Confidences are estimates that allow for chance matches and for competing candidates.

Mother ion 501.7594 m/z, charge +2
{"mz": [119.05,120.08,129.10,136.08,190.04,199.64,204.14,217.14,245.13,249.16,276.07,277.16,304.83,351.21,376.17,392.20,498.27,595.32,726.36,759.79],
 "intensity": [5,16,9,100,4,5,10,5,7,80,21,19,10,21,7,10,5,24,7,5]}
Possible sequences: {"YIMPFFGK": "99%"}
Mods: none | Elemental formula: C51H71N9O10S | Calculated monoisotopic mass: 1001.5045 Da | Mass error: -0.2 ppm | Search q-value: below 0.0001 | Protein: Demethylmenaquinone methyltransferase (menG, P31113)
Fragment matches: 120.08 -> F immonium; 129.10 -> y1-H2O; 136.08 -> Y immonium; 204.14 -> y2; 217.14 -> internal-PF-CO; 245.13 -> internal-PF; 249.16 -> a2; 277.16 -> b2; 351.21 -> y3; 376.17 -> internal-MPF; 392.20 -> internal-PFF; 498.27 -> y4; 595.32 -> y5; 726.36 -> y6

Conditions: The biological material was derived from Bacillus subtilis subsp. subtilis str. 168. Sample conditions: strain: 168. Digestion enzyme: trypsin. Data acquired on Q Exactive.